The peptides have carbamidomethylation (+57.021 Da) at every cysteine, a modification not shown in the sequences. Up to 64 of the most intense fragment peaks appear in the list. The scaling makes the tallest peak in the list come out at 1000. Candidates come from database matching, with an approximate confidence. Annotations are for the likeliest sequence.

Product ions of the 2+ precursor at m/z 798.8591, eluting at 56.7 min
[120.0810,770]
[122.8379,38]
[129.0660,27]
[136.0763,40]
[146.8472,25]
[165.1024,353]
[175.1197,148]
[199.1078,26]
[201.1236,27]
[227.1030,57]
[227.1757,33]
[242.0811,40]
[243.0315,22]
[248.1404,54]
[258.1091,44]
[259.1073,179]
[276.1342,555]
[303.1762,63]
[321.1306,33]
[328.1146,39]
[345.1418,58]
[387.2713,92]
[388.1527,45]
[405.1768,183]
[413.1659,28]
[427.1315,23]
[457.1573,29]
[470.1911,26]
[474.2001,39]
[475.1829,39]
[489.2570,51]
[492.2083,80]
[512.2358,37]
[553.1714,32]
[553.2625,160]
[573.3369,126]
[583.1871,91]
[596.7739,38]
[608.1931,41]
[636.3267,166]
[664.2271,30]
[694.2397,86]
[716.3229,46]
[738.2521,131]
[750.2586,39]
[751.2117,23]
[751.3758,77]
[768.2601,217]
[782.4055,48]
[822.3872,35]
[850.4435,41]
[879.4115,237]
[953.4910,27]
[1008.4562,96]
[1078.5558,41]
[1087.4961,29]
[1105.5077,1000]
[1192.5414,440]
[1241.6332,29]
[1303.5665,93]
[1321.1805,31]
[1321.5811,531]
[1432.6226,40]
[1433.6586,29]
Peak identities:
- 175.1197: y1
- 303.1762: y3
- 489.2570: y4
- 636.3267: y5
- 822.3872: y7
- 879.4115: y8
- 1008.4562: y9
- 1105.5077: y10
- 553.2625: y10++
- 1192.5414: y11
- 596.7739: y11++
- 1321.5811: y12
- 276.1342: b2
- 405.1768: b3
- 492.2083: b4
- 1087.4961: y10-H2O
- 1303.5665: y12-H2O
- 1432.6226: y13-NH3
- 716.3229: y13-H2O++
- 259.1073: b2-NH3
- 388.1527: b3-NH3
- 474.2001: b4-H2O
- 475.1829: b4-NH3
- 248.1404: a2
- 129.0660: internal GA
- 199.1078: internal PE-CO
- 227.1030: internal PE
- 258.1091: internal QE
- 345.1418: internal QES
- 470.1911: internal PEGAD
- 120.0810: imm F
Shortlist:
#1 FQESPEGADFWGAR 99%
PTMs: none
Monoisotopic mass: 1595.7005 Da
Error: +2.0 ppm
Bonds covered: 10 of 13
Order not fixed by the main ion series: F1-Q2, A8-D9, G12-A13

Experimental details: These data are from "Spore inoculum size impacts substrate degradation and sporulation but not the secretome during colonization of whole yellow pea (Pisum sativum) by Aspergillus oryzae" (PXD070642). Species in the dataset: Lathyrus oleraceus and Aspergillus oryzae RIB40. Protease used: trypsin. The peptides were measured on Orbitrap Exploris 480.